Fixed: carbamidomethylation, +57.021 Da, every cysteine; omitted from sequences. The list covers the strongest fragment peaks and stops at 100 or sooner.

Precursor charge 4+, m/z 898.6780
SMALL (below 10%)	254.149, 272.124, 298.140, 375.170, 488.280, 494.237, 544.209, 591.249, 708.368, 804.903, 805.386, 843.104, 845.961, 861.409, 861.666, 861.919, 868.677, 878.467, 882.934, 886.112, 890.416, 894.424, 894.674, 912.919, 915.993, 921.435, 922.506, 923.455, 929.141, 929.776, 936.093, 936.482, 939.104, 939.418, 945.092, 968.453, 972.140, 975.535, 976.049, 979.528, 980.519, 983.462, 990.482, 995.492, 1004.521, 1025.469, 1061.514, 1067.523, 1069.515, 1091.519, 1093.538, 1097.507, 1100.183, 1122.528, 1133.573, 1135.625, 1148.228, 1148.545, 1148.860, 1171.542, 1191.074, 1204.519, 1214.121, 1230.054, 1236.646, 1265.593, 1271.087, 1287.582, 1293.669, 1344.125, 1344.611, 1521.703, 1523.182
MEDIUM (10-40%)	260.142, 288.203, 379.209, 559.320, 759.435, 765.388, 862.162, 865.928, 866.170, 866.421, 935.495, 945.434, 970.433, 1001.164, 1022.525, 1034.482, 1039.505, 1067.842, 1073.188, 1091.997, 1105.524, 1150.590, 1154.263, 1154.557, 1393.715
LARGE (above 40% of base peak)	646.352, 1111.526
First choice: MKDTDSEEEIREAFRVFDKDGNGYISAAELR
Conf.: 0.99
Modifications: none
Matched intensity: 46%
Neutral mass: 3590.683 Da
Annotation: 288.203 y2, 488.280 y4, 559.320 y5, 646.352 y6, 759.435 y7, 922.506 y8, 979.528 y9, 1150.590 y11, 1265.593 y12, 1393.715 y13, 843.104 y22^3, 886.112 y23^3, 929.141 y24^3, 972.140 y25^3, 1001.164 y26^3, 1039.505 y27^3, 1073.188 y28^3, 1111.526 y29^3, 260.142 b2, 375.170 b3, 591.249 b5, 945.092 b24^3, 1133.573 y11-NH3, 894.424 precursor-NH3^4, 272.124 int(AAE), 894.674 precursor-NH3^4 iso1, 945.434 b24^3 iso1

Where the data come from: Organism of origin: Homo sapiens. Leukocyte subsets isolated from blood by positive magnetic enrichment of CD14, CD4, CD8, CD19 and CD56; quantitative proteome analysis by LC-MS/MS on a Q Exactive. Sample details: clinical group: rheumatoid arthritis; material: CD14+ monocytes; method: LC-MS/MS Q Exactive. Proteins were digested with trypsin. Precursors were fragmented using HCD.